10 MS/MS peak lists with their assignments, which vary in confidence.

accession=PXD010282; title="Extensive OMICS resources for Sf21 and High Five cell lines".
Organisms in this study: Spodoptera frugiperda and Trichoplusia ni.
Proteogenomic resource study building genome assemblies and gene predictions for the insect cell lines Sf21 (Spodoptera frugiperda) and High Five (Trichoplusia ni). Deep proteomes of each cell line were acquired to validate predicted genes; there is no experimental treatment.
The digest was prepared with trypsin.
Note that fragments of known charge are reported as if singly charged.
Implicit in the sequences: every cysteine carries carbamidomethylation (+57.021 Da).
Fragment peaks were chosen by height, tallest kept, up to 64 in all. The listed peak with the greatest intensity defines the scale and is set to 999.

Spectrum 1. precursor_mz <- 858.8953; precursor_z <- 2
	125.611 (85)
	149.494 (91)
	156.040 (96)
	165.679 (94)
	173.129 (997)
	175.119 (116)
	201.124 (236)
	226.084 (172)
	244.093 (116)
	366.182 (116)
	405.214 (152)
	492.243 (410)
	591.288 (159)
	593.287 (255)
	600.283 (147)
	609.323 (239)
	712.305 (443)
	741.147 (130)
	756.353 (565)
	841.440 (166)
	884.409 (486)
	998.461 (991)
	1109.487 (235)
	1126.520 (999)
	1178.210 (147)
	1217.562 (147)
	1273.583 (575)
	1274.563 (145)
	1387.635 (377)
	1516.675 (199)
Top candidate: SIENFQNQYTSTER, probability 99%
PTMs: none | Precursor neutral mass: 1715.776 Da | Stretches of unproven order: S1-I2, T12-E13
Assigned peaks:
	125.611 (85) [?]
	149.494 (91) [?]
	156.040 (96) [?]
	165.679 (94) [?]
	173.129 (997) [a2]
	175.119 (116) [y1]
	201.124 (236) [b2]
	226.084 (172) [int EN-H2O]
	244.093 (116) [int EN]
	366.182 (116) [?]
	405.214 (152) [y3]
	492.243 (410) [y4]
	591.288 (159) [b5]
	593.287 (255) [y5]
	600.283 (147) [?]
	609.323 (239) [?]
	712.305 (443) [?]
	741.147 (130) [?]
	756.353 (565) [y6]
	841.440 (166) [?]
	884.409 (486) [y7]
	998.461 (991) [y8]
	1109.487 (235) [y9-NH3]
	1126.520 (999) [y9]
	1178.210 (147) [?]
	1217.562 (147) [?]
	1273.583 (575) [y10]
	1274.563 (145) [?]
	1387.635 (377) [y11]
	1516.675 (199) [y12]

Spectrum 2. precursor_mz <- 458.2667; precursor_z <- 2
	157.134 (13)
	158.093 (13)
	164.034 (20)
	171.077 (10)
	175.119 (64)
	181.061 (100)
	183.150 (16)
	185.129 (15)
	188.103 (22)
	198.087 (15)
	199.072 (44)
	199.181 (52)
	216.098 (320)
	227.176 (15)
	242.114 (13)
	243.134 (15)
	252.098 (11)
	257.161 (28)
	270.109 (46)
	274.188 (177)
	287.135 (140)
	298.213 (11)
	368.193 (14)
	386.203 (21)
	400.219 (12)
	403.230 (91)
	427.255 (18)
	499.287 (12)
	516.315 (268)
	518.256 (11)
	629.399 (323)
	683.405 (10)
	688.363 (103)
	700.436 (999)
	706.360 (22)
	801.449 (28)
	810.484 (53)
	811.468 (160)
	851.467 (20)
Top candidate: SQALLEVR, probability 99%
PTMs: none | Precursor neutral mass: 914.519 Da | Stretches of unproven order: S1-Q2
Assigned peaks:
	157.134 (13) [int AL-CO]
	158.093 (13) [y1-NH3]
	164.034 (20) [?]
	171.077 (10) [?]
	175.119 (64) [y1]
	181.061 (100) [?]
	183.150 (16) [?]
	185.129 (15) [int AL]
	188.103 (22) [a2]
	198.087 (15) [b2-H2O]
	199.072 (44) [b2-NH3]
	199.181 (52) [int LL-CO]
	216.098 (320) [b2]
	227.176 (15) [int LL]
	242.114 (13) [?]
	243.134 (15) [int LE]
	252.098 (11) [?]
	257.161 (28) [y2-NH3]
	270.109 (46) [b3-NH3]
	274.188 (177) [y2]
	287.135 (140) [b3]
	298.213 (11) [int ALL]
	368.193 (14) [?]
	386.203 (21) [y3-NH3]
	400.219 (12) [b4]
	403.230 (91) [y3]
	427.255 (18) [int ALLE]
	499.287 (12) [y4-NH3]
	516.315 (268) [y4]
	518.256 (11) [?]
	629.399 (323) [y5]
	683.405 (10) [y6-NH3]
	688.363 (103) [?]
	700.436 (999) [y6]
	706.360 (22) [?]
	801.449 (28) [?]
	810.484 (53) [y7-H2O]
	811.468 (160) [y7-NH3]
	851.467 (20) [?]

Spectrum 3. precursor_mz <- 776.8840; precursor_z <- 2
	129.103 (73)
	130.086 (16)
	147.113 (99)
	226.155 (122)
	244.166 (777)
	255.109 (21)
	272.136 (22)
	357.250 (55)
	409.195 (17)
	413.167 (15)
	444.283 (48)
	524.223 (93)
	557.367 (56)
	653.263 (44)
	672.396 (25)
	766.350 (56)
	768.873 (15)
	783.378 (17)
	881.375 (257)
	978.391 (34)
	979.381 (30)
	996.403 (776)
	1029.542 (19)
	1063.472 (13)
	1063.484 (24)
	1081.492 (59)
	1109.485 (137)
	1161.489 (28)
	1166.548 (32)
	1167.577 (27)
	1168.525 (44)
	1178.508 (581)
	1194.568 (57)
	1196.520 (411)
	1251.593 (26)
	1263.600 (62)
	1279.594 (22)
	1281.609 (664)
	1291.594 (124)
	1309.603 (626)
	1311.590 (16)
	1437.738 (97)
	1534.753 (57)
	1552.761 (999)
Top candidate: DRHDEIDDISLPK, probability 99%
PTMs: none | Precursor neutral mass: 1551.753 Da | Stretches of unproven order: none
Assigned peaks:
	129.103 (73) [y1-H2O]
	130.086 (16) [y1-NH3]
	147.113 (99) [y1]
	226.155 (122) [y2-H2O]
	244.166 (777) [y2]
	255.109 (21) [b2-NH3]
	272.136 (22) [b2]
	357.250 (55) [y3]
	409.195 (17) [b3]
	413.167 (15) [?]
	444.283 (48) [y4]
	524.223 (93) [b4]
	557.367 (56) [y5]
	653.263 (44) [b5]
	672.396 (25) [y6]
	766.350 (56) [b6]
	768.873 (15) [?]
	783.378 (17) [?]
	881.375 (257) [b7]
	978.391 (34) [b8-H2O]
	979.381 (30) [b8-NH3]
	996.403 (776) [b8]
	1029.542 (19) [y9]
	1063.472 (13) [?]
	1063.484 (24) [?]
	1081.492 (59) [a9]
	1109.485 (137) [b9]
	1161.489 (28) [?]
	1166.548 (32) [?]
	1167.577 (27) [?]
	1168.525 (44) [a10]
	1178.508 (581) [b10-H2O]
	1194.568 (57) [?]
	1196.520 (411) [b10]
	1251.593 (26) [?]
	1263.600 (62) [?]
	1279.594 (22) [?]
	1281.609 (664) [a11]
	1291.594 (124) [b11-H2O]
	1309.603 (626) [b11]
	1311.590 (16) [?]
	1437.738 (97) [y12]
	1534.753 (57) [?]
	1552.761 (999) [precursor]

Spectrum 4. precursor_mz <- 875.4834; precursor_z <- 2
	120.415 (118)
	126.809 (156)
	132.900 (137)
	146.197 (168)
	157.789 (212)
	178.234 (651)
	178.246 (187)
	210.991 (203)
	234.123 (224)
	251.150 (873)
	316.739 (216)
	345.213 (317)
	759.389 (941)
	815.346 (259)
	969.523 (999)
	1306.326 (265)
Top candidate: LHTMLGKPIPSTEPTK, probability 90%
PTMs: none | Precursor neutral mass: 1748.952 Da | Stretches of unproven order: L1-H2, T3-K7, P8-I9, P10-E13, P14-K16
Assigned peaks:
	120.415 (118) [?]
	126.809 (156) [?]
	132.900 (137) [?]
	146.197 (168) [?]
	157.789 (212) [?]
	178.234 (651) [?]
	178.246 (187) [?]
	210.991 (203) [?]
	234.123 (224) [?]
	251.150 (873) [b2]
	316.739 (216) [?]
	345.213 (317) [y3]
	759.389 (941) [y7]
	815.346 (259) [?]
	969.523 (999) [y9]
	1306.326 (265) [?]

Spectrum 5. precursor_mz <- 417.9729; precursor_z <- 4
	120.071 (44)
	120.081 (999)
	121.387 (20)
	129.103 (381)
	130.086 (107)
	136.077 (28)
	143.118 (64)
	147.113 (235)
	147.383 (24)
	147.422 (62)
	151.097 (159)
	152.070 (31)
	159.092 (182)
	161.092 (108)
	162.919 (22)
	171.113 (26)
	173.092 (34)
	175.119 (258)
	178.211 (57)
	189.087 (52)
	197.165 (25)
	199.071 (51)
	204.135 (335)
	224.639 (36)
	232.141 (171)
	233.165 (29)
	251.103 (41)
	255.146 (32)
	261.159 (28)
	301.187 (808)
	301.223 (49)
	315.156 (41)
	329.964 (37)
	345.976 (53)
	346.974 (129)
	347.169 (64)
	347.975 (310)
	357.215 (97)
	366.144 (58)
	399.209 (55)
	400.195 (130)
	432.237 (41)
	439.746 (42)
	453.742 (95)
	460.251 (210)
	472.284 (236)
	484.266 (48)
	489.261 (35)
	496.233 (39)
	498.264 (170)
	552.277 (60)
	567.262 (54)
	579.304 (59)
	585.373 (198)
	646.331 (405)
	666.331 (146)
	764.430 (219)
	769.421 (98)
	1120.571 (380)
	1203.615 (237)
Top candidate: KLDLNNAHVDTFPGK, probability 99%
PTMs: none | Precursor neutral mass: 1667.862 Da | Stretches of unproven order: K1-D3, L4-A7, V9-D10, T11-F12
Assigned peaks:
	120.071 (44) [?]
	120.081 (999) [F immonium]
	121.387 (20) [?]
	129.103 (381) [y1-H2O]
	130.086 (107) [y1-NH3]
	136.077 (28) [?]
	143.118 (64) [?]
	147.113 (235) [y1]
	147.383 (24) [?]
	147.422 (62) [?]
	151.097 (159) [y3++]
	152.070 (31) [?]
	159.092 (182) [?]
	161.092 (108) [?]
	162.919 (22) [?]
	171.113 (26) [?]
	173.092 (34) [?]
	175.119 (258) [?]
	178.211 (57) [?]
	189.087 (52) [?]
	197.165 (25) [?]
	199.071 (51) [?]
	204.135 (335) [y2]
	224.639 (36) [?]
	232.141 (171) [?]
	233.165 (29) [?]
	251.103 (41) [?]
	255.146 (32) [?]
	261.159 (28) [?]
	301.187 (808) [y3]
	301.223 (49) [?]
	315.156 (41) [?]
	329.964 (37) [?]
	345.976 (53) [?]
	346.974 (129) [?]
	347.169 (64) [?]
	347.975 (310) [?]
	357.215 (97) [b3]
	366.144 (58) [?]
	399.209 (55) [?]
	400.195 (130) [?]
	432.237 (41) [?]
	439.746 (42) [?]
	453.742 (95) [b8++]
	460.251 (210) [?]
	472.284 (236) [?]
	484.266 (48) [?]
	489.261 (35) [b13+++]
	496.233 (39) [?]
	498.264 (170) [?]
	552.277 (60) [b10-NH3++]
	567.262 (54) [?]
	579.304 (59) [?]
	585.373 (198) [?]
	646.331 (405) [y6-H2O]
	666.331 (146) [?]
	764.430 (219) [?]
	769.421 (98) [b7]
	1120.571 (380) [b10]
	1203.615 (237) [b11-H2O]

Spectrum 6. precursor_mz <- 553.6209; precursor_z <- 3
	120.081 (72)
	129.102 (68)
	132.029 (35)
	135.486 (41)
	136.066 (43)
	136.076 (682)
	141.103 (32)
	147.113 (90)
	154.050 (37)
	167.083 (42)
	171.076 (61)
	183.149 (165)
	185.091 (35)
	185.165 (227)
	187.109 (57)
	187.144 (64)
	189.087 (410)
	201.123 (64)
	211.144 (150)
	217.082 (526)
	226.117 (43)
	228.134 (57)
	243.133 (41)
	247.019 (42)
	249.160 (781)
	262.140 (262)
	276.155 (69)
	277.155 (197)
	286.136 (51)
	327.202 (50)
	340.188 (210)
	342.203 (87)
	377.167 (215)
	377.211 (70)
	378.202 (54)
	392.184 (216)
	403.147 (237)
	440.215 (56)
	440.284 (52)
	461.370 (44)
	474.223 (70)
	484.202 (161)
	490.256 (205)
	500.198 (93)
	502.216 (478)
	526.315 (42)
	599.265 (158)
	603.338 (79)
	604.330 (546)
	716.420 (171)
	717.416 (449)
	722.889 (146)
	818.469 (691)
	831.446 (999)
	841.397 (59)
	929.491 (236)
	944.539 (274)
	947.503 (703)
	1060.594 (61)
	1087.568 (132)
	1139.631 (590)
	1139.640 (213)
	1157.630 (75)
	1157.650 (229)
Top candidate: SEADVPLETLNLTEK, probability 99%
PTMs: none | Precursor neutral mass: 1657.841 Da | Stretches of unproven order: S1-E2, A3-D4, N11-L12
Assigned peaks:
	120.081 (72) [?]
	129.102 (68) [y1-H2O]
	132.029 (35) [?]
	135.486 (41) [?]
	136.066 (43) [?]
	136.076 (682) [?]
	141.103 (32) [?]
	147.113 (90) [y1]
	154.050 (37) [?]
	167.083 (42) [?]
	171.076 (61) [?]
	183.149 (165) [int PL-CO]
	185.091 (35) [?]
	185.165 (227) [?]
	187.109 (57) [?]
	187.144 (64) [?]
	189.087 (410) [a2]
	201.123 (64) [?]
	211.144 (150) [int PL]
	217.082 (526) [b2]
	226.117 (43) [?]
	228.134 (57) [int LN]
	243.133 (41) [int LE]
	247.019 (42) [?]
	249.160 (781) [?]
	262.140 (262) [?]
	276.155 (69) [y2]
	277.155 (197) [?]
	286.136 (51) [?]
	327.202 (50) [?]
	340.188 (210) [int PLE]
	342.203 (87) [?]
	377.167 (215) [?]
	377.211 (70) [y3]
	378.202 (54) [?]
	392.184 (216) [?]
	403.147 (237) [b4]
	440.215 (56) [?]
	440.284 (52) [?]
	461.370 (44) [?]
	474.223 (70) [a5]
	484.202 (161) [b5-H2O]
	490.256 (205) [?]
	500.198 (93) [?]
	502.216 (478) [b5]
	526.315 (42) [?]
	599.265 (158) [b6]
	603.338 (79) [?]
	604.330 (546) [y5]
	716.420 (171) [?]
	717.416 (449) [y6]
	722.889 (146) [?]
	818.469 (691) [y7]
	831.446 (999) [?]
	841.397 (59) [b8]
	929.491 (236) [y8-H2O]
	944.539 (274) [?]
	947.503 (703) [y8]
	1060.594 (61) [y9]
	1087.568 (132) [?]
	1139.631 (590) [y10-H2O]
	1139.640 (213) [?]
	1157.630 (75) [?]
	1157.650 (229) [y10]

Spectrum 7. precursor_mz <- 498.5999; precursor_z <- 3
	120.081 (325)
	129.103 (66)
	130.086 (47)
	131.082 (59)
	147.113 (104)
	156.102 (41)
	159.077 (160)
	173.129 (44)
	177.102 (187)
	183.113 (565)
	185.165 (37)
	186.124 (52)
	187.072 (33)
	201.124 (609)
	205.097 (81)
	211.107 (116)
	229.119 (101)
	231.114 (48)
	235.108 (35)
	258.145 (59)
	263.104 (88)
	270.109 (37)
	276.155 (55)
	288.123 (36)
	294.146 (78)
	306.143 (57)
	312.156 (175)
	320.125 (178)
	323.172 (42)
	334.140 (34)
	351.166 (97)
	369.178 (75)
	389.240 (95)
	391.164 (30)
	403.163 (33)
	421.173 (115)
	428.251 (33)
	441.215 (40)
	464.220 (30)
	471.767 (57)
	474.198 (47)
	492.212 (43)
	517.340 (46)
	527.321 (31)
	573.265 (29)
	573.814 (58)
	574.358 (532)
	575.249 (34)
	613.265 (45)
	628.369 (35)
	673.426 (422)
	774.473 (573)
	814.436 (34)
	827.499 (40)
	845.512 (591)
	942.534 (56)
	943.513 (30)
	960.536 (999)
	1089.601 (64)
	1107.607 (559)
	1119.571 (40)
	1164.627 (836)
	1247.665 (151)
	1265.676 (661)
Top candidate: EVTGFDATVGKLEK, probability 99%
PTMs: none | Precursor neutral mass: 1492.778 Da | Stretches of unproven order: E1-V2
Assigned peaks:
	120.081 (325) [F immonium]
	129.103 (66) [y1-H2O]
	130.086 (47) [y1-NH3]
	131.082 (59) [int TG-CO]
	147.113 (104) [y1]
	156.102 (41) [?]
	159.077 (160) [int TG]
	173.129 (44) [?]
	177.102 (187) [int GF-CO]
	183.113 (565) [?]
	185.165 (37) [?]
	186.124 (52) [int GK]
	187.072 (33) [int DA]
	201.124 (609) [a2]
	205.097 (81) [int GF]
	211.107 (116) [b2-H2O]
	229.119 (101) [b2]
	231.114 (48) [?]
	235.108 (35) [int FD-CO]
	258.145 (59) [y2-H2O]
	263.104 (88) [int FD]
	270.109 (37) [?]
	276.155 (55) [y2]
	288.123 (36) [?]
	294.146 (78) [?]
	306.143 (57) [int TGF]
	312.156 (175) [b3-H2O]
	320.125 (178) [int GFD]
	323.172 (42) [?]
	334.140 (34) [int FDA]
	351.166 (97) [?]
	369.178 (75) [b4-H2O]
	389.240 (95) [y3]
	391.164 (30) [int GFDA]
	403.163 (33) [?]
	421.173 (115) [int TGFD]
	428.251 (33) [int GKLE]
	441.215 (40) [?]
	464.220 (30) [?]
	471.767 (57) [y9-H2O++]
	474.198 (47) [?]
	492.212 (43) [?]
	517.340 (46) [y4]
	527.321 (31) [?]
	573.265 (29) [?]
	573.814 (58) [y11-H2O++]
	574.358 (532) [y5]
	575.249 (34) [?]
	613.265 (45) [?]
	628.369 (35) [?]
	673.426 (422) [y6]
	774.473 (573) [y7]
	814.436 (34) [?]
	827.499 (40) [y8-H2O]
	845.512 (591) [y8]
	942.534 (56) [y9-H2O]
	943.513 (30) [y9-NH3]
	960.536 (999) [y9]
	1089.601 (64) [y10-H2O]
	1107.607 (559) [y10]
	1119.571 (40) [?]
	1164.627 (836) [y11]
	1247.665 (151) [y12-H2O]
	1265.676 (661) [y12]

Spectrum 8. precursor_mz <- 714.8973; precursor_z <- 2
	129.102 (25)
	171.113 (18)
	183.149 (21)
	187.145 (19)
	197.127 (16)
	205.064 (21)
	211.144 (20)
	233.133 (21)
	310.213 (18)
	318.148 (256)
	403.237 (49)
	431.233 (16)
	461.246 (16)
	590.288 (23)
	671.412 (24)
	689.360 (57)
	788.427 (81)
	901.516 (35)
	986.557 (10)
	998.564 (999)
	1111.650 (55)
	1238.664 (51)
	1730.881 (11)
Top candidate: IGM(ox)IPIVVEQTGR, probability 50%; else LGM(ox)IPIVVEQTGR, probability 50%
Leucine and isoleucine cannot be told apart here.
Precursor neutral mass: 1427.780 Da
Assigned peaks for the first candidate:
	129.102 (25) [?]
	171.113 (18) [b2]
	183.149 (21) [int IP-CO]
	187.145 (19) [?]
	197.127 (16) [?]
	205.064 (21) [int GM(ox)]
	211.144 (20) [int IP]
	233.133 (21) [?]
	310.213 (18) [int PIV]
	318.148 (256) [b3]
	403.237 (49) [a4]
	431.233 (16) [b4]
	461.246 (16) [y4]
	590.288 (23) [y5]
	671.412 (24) [?]
	689.360 (57) [y6]
	788.427 (81) [y7]
	901.516 (35) [y8]
	986.557 (10) [?]
	998.564 (999) [y9]
	1111.650 (55) [y10]
	1238.664 (51) [?]
	1730.881 (11) [?]

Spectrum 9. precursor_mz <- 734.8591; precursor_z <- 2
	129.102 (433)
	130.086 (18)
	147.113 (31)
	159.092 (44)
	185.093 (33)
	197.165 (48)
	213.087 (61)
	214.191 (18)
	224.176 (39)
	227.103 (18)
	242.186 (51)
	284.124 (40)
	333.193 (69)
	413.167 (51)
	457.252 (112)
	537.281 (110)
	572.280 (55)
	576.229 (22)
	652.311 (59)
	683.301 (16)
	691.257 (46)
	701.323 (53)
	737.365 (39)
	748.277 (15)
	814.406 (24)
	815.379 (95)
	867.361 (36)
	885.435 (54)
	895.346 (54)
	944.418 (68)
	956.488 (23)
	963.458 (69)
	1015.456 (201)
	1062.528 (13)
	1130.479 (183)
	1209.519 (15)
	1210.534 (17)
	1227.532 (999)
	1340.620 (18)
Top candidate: KIPDAEYDGFWK, probability 99%
PTMs: none | Precursor neutral mass: 1467.704 Da | Stretches of unproven order: G9-F10
Assigned peaks:
	129.102 (433) [y1-H2O]
	130.086 (18) [y1-NH3]
	147.113 (31) [y1]
	159.092 (44) [W immonium]
	185.093 (33) [int PD-CO]
	197.165 (48) [?]
	213.087 (61) [int PD]
	214.191 (18) [a2]
	224.176 (39) [b2-H2O]
	227.103 (18) [?]
	242.186 (51) [b2]
	284.124 (40) [int PDA]
	333.193 (69) [y2]
	413.167 (51) [int PDAE]
	457.252 (112) [?]
	537.281 (110) [y4]
	572.280 (55) [?]
	576.229 (22) [int PDAEY]
	652.311 (59) [y5]
	683.301 (16) [?]
	691.257 (46) [int PDAEYD]
	701.323 (53) [?]
	737.365 (39) [?]
	748.277 (15) [?]
	814.406 (24) [?]
	815.379 (95) [y6]
	867.361 (36) [?]
	885.435 (54) [?]
	895.346 (54) [?]
	944.418 (68) [y7]
	956.488 (23) [?]
	963.458 (69) [?]
	1015.456 (201) [y8]
	1062.528 (13) [?]
	1130.479 (183) [y9]
	1209.519 (15) [y10-H2O]
	1210.534 (17) [?]
	1227.532 (999) [y10]
	1340.620 (18) [y11]

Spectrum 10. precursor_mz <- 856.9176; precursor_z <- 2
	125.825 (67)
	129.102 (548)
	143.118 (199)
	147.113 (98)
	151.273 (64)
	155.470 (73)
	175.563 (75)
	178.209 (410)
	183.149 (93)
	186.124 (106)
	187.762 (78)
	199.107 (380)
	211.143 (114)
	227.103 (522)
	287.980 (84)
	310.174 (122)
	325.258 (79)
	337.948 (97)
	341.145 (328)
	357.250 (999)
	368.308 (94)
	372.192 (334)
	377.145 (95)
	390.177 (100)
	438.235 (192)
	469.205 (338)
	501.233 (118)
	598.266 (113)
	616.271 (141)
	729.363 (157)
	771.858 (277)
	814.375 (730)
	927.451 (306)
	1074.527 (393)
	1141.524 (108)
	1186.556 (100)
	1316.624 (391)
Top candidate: GLPENQFIFNDAGKY, probability 99%
PTMs: none | Precursor neutral mass: 1711.821 Da | Stretches of unproven order: G1-L2, P3-E4, N5-Q6, F9-D11, A12-G13, K14-Y15
Assigned peaks:
	125.825 (67) [?]
	129.102 (548) [?]
	143.118 (199) [a2]
	147.113 (98) [?]
	151.273 (64) [?]
	155.470 (73) [?]
	175.563 (75) [?]
	178.209 (410) [?]
	183.149 (93) [?]
	186.124 (106) [?]
	187.762 (78) [?]
	199.107 (380) [?]
	211.143 (114) [?]
	227.103 (522) [?]
	287.980 (84) [?]
	310.174 (122) [y2]
	325.258 (79) [?]
	337.948 (97) [?]
	341.145 (328) [int PEN]
	357.250 (999) [?]
	368.308 (94) [?]
	372.192 (334) [?]
	377.145 (95) [int FND]
	390.177 (100) [int NQF]
	438.235 (192) [y4]
	469.205 (338) [int PENQ]
	501.233 (118) [?]
	598.266 (113) [?]
	616.271 (141) [int PENQF]
	729.363 (157) [?]
	771.858 (277) [y13++]
	814.375 (730) [y7]
	927.451 (306) [y8]
	1074.527 (393) [y9]
	1141.524 (108) [?]
	1186.556 (100) [?]
	1316.624 (391) [y11]